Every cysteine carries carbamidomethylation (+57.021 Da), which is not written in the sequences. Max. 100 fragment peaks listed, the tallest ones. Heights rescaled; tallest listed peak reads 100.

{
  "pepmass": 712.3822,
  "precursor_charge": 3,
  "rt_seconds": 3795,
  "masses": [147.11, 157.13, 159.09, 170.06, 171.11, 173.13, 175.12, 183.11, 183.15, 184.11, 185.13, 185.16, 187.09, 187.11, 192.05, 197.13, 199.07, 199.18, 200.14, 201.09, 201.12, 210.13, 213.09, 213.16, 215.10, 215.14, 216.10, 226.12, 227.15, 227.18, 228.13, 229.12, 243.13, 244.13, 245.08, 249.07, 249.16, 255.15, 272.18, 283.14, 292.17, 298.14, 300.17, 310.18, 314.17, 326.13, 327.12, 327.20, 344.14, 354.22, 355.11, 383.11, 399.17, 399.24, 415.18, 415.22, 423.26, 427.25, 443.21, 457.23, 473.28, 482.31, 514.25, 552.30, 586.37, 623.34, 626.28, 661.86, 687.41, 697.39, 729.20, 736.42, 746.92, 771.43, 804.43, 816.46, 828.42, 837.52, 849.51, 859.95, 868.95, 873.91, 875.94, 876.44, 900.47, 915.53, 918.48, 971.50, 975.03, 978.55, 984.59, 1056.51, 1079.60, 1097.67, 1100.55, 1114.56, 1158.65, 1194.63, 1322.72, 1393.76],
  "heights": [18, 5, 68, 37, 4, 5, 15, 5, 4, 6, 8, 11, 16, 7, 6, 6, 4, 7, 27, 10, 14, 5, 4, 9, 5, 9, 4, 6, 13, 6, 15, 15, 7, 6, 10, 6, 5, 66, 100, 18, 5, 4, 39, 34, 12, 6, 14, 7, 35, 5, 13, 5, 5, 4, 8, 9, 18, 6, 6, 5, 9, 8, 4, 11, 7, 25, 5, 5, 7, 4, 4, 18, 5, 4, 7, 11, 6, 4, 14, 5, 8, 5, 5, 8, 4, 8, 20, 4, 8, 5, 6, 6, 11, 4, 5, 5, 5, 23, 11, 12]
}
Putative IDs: {"WLVEDVAKDTELLAELYK": "99%"}
Share of listed intensity explained: 59%; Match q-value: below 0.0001; Source protein: UPF0231 protein VSAL_I2591 (VSAL_I2591, B6EL23); Residues: 28-45; Neutral mass: 2134.125 Da
Fragment ions:
272.18	a2
159.09	immonium W
300.17	b2
344.14	int VED
310.18	y2
623.34	y5
1194.63	y10
918.48	y16++
147.11	y1
736.42	y6
423.26	y3
229.12	int VE
201.12	int VE-CO
849.51	y7
314.17	int LAE
1393.76	y12
185.16	int LV-CO
1322.72	y11
1079.60	y9
552.30	y4
245.08	int ED
201.09	int AE
213.16	int LV
215.14	int EL-CO
868.95	y15++
185.13	int LA
975.03	y17++
415.18	int EDVA
804.43	y14++
243.13	int EL
199.18	int LL-CO
187.11	int DV-CO
227.18	int LL
326.13	int VED-H2O
244.13	int KD
443.21	int VEDV
427.25	int ELLA
978.55	y8
215.10	int DV
661.86	y11++
859.95	y15-H2O++
292.17	y2-H2O
457.23	int LVED
157.13	int LA-CO
746.92	y13++
171.11	int VA
697.39	y12++
399.24	b3

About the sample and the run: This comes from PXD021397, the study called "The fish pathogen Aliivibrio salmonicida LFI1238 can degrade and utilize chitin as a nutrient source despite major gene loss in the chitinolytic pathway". This one is from Aliivibrio salmonicida LFI1238. Sample conditions: strain: LFI1238; medium: minimal medium with 1% beta-chitin as sole carbon source; time: mid-exponential phase. Protein digestion was performed with trypsin. Instrument = Q Exactive; fragmentation = HCD.